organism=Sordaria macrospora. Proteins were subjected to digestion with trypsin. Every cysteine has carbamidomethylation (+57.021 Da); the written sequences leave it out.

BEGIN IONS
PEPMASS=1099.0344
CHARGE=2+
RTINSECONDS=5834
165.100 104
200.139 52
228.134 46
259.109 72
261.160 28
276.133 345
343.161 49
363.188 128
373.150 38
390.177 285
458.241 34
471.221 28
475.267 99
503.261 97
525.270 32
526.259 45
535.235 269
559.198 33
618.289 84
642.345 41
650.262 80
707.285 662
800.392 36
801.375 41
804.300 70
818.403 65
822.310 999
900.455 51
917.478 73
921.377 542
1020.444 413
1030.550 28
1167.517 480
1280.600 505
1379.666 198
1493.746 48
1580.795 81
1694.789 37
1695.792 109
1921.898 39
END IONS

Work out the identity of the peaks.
{"363.19": "y_3+ +SEK", "535.24": "y_5+ +GD", "650.26": "y_6+ +D", "707.29": "y_7+ +G", "822.31": "y_8+ +N[Deamidated]", "921.38": "y_9+ +V", "1020.44": "y_10+ +V", "1167.52": "y_11+ +F", "1280.60": "y_12+ +L", "1379.67": "y_13+ +V", "276.13": "b_2+ +FQ", "390.18": "b_3+ +N", "503.26": "b_4+ +I", "618.29": "b_5+ +D", "818.40": "b_7+ +SL", "917.48": "b_8+ +V", "1030.55": "b_9+ +L", "1921.90": "b_18+", "804.30": "y_8-H2O+", "259.11": "b_2-NH3+", "373.15": "b_3-NH3+", "800.39": "b_7-H2O+", "801.38": "b_7-NH3+", "900.46": "b_8-NH3+", "475.27": "a_4+", "200.14": "internal NI-CO", "228.13": "internal NI", "261.16": "internal LF", "343.16": "internal NID", "471.22": "internal QNID"}

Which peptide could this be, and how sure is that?
* FQNIDSLVLFVVN[Deamidated]GDGDSEK: 0.99